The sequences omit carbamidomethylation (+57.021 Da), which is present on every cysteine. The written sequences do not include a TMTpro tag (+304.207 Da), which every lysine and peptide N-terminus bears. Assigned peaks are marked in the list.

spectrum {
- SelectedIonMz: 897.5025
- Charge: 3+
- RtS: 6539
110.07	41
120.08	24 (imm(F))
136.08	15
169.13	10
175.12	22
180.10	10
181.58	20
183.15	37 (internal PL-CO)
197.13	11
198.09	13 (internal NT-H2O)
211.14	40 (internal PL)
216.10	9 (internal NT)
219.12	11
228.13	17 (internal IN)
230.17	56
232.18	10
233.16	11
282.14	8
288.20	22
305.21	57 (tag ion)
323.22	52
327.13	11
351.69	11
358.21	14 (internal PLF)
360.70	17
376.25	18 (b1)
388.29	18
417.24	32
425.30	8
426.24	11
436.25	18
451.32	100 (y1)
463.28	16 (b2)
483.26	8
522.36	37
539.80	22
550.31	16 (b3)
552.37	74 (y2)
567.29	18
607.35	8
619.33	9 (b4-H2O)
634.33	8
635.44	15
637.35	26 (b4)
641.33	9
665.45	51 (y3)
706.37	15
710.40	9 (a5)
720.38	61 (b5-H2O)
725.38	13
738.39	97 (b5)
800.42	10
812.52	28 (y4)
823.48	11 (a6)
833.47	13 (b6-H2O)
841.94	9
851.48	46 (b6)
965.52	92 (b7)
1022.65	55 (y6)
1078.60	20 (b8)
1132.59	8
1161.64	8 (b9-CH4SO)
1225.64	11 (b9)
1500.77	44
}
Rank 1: ASSSTINLM[Oxidation]VNTEPLFLTK
Probability correct: 99%
Elemental formula: C107[13C]14H202N24[15N]4O37S
Calculated monoisotopic mass: 2689.4857 Da
Precursor error: -0.0 ppm
Share of listed intensity explained: 60%
Bonds covered: 14 of 18
From protein: Collagen alpha-3(VI) chain (Col6a3, E9PWQ3)
Organism: Mus musculus
Observed mass: 2689.486 Da

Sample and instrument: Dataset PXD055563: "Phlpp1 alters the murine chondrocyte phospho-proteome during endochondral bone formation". Sample organism: Mus musculus. The peptides come from proteins digested with trypsin. The mass spectrometer was Orbitrap Fusion Lumos.